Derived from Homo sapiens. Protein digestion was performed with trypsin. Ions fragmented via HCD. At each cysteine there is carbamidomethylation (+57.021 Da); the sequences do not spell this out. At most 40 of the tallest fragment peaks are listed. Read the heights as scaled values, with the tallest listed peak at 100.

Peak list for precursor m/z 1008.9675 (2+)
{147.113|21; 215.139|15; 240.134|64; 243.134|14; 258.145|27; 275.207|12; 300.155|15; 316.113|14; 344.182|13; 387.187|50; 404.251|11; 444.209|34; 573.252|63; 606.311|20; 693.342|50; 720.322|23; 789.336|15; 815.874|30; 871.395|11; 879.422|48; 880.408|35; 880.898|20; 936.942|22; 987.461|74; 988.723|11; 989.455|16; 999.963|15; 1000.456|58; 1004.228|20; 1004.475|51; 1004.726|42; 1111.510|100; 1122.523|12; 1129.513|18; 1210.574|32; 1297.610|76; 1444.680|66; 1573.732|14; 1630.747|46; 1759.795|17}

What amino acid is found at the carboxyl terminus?
It is lysine (K).

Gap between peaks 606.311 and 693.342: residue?
The separation is 87.031, consistent with serine (S) at residue mass 87.032.

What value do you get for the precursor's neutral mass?
First m/z − 1.00728, then × 2: 2015.920 Da.

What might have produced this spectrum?
(+43.01)-TLEGEFSVTMWSSDEKK
Match confidence: secure, 99%
Next best: none found

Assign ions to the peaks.
y1 147.113 | y2 275.207 | y3 404.251 | y5 606.311 | y6 693.342 | y7 879.422 | y9 1111.510 | y10 1210.574 | y11 1297.610 | y12 1444.680 | y13 1573.732 | y14 1630.747 | y14 2+ 815.874 | y15 1759.795 | y15 2+ 880.408 | y16 2+ 936.942 | b2 258.145 | b3 387.187 | b4 444.209 | b5 573.252 | b6 720.322 | y15-H2O 2+ 871.395 | b2-H2O 240.134 | b7-H2O 789.336 | b9-H2O 989.455 | prec-H2O 2+ 999.963 | prec-NH3 2+ 1000.456 | internal-LE-CO 215.139 | internal-LE 243.134 | internal-LEG 300.155 | internal-EGE 316.113

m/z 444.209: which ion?
Ion b4 is the peak at m/z 444.209: the first 4 residues (TLEG), charge 1+.

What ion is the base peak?
m/z 1111.510 corresponds to y9, i.e. the last 9 residues (TMWSSDEKK), charge 1+.

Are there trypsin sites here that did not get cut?
The number of missed sites is 1: after K16.